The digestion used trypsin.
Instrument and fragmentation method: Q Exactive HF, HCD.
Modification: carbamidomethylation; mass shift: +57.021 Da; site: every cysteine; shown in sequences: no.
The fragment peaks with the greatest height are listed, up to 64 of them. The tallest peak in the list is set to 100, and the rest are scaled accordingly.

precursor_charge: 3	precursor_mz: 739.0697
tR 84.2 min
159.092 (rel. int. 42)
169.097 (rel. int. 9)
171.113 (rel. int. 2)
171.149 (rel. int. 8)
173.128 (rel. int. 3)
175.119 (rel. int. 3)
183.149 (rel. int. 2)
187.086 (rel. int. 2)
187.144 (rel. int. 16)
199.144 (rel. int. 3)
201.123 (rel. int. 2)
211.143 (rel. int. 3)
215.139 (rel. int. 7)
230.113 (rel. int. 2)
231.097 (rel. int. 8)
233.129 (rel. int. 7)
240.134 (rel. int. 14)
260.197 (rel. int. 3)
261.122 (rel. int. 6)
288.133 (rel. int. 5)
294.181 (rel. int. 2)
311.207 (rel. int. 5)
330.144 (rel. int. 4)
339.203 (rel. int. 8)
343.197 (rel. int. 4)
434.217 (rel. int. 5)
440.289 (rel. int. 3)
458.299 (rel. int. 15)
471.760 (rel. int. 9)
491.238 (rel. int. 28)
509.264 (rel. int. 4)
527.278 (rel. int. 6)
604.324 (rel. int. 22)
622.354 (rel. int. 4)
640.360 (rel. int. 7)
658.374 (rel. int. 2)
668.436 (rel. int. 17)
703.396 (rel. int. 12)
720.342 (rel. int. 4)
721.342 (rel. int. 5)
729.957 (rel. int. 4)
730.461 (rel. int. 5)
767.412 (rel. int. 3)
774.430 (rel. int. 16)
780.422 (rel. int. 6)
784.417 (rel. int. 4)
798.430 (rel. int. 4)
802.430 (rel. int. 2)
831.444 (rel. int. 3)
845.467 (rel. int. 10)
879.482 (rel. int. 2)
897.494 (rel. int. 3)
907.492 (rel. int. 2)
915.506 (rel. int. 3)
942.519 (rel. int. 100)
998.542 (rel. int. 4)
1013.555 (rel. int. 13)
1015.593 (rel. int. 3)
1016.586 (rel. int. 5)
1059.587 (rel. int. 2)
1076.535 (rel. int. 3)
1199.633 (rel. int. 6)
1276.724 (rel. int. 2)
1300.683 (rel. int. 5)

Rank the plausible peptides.
TLQTTISAVTWAPAAVLGMAGR, 99%

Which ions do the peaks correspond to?
159.092 (imm(W)) | 169.097 (internal-AP) | 171.113 (internal-AV) | 173.128 (internal-IS-CO) | 175.119 (y(1)) | 187.144 (a(2)) | 201.123 (internal-IS) | 215.139 (b(2)) | 230.113 (internal-QT) | 240.134 (internal-APA) | 288.133 (internal-TW) | 339.203 (internal-PAAV) | 343.197 (b(3)) | 434.217 (y(4)) | 471.760 (y(10)++) | 491.238 (y(5)) | 527.278 (b(5)-H2O) | 604.324 (y(6)) | 640.360 (b(6)-H2O) | 658.374 (b(6)) | 703.396 (y(7)) | 774.430 (y(8)) | 798.430 (b(8)-H2O) | 845.467 (y(9)) | 915.506 (b(9)) | 942.519 (y(10)) | 998.542 (b(10)-H2O) | 1013.555 (y(11)) | 1199.633 (y(12)) | 1300.683 (y(13))

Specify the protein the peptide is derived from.
Perilipin-1 (PLIN1, O60240), residues 342 to 363.

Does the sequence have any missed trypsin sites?
No, none.

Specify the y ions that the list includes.
y1, y4, y5, y6, y7, y8, y9, y10, y11, y12 and y13.

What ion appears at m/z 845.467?
Peak m/z 845.467 -> y(9): the last 9 residues (AAVLGMAGR), charge 1+.